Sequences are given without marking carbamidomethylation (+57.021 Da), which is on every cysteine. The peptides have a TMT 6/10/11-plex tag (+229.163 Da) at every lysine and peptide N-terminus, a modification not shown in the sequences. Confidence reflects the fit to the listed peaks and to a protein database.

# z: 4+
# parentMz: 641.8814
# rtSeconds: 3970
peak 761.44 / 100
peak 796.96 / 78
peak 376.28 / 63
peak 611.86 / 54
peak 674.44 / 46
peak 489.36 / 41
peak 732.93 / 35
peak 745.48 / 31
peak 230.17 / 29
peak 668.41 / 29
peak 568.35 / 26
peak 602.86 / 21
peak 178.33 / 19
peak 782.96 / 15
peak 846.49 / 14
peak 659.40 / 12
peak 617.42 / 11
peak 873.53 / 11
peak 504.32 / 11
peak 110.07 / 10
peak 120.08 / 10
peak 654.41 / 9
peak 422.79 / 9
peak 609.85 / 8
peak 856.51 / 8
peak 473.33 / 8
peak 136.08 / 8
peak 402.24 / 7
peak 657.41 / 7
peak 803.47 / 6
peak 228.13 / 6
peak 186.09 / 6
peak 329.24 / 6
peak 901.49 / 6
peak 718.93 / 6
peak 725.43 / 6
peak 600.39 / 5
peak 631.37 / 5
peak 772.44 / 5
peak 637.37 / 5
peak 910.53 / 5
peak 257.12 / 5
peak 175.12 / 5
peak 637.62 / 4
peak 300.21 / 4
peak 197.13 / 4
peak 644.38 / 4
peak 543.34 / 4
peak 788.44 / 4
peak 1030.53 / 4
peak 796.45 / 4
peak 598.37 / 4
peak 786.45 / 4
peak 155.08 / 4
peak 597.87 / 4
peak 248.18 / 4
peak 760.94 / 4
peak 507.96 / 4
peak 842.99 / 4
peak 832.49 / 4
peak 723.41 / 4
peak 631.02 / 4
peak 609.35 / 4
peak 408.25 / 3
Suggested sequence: SKGIYQSLEGAVQAGQLK (confidence 0.99)
Modified residues: only the fixed ones
Formula: C106[13C]12H197N26[15N]3O33
Calculated monoisotopic mass: 2563.4942 Da
Backbone bonds with an ion: 14 of 17
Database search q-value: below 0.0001
Protein: Plectin (PLEC, Q15149)
Residues: 476-493
Organism: Homo sapiens
Measured neutral mass: 2563.496 Da
Order not fixed by the main ion series: S1-I4
Ion assignments: [(136.08, "immonium Y"), (186.09, "internal-GQ"), (228.13, "internal-VQ"), (230.17, "cleaved tag"), (257.12, "internal-QAG"), (376.28, "y1"), (422.79, "b4^2+"), (489.36, "y2"), (504.32, "b5^2+"), (568.35, "b6^2+"), (600.39, "y3-NH3"), (602.86, "b7-H2O^2+"), (611.86, "b7^2+"), (617.42, "y3"), (657.41, "y4-NH3"), (659.40, "b8-H2O^2+"), (668.41, "b8^2+"), (674.44, "y4"), (732.93, "b9^2+"), (745.48, "y5"), (761.44, "b10^2+"), (788.44, "b11-NH3^2+"), (796.96, "b11^2+"), (846.49, "b12^2+"), (856.51, "y6-NH3"), (873.53, "y6"), (910.53, "b13^2+")]

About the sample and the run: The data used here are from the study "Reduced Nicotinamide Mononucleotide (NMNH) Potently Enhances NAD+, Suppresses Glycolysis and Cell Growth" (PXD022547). Taxonomy: Homo sapiens. Sample details: material: cultured cells. Proteins were digested with trypsin. Instrument and fragmentation method: Orbitrap Fusion Lumos, HCD.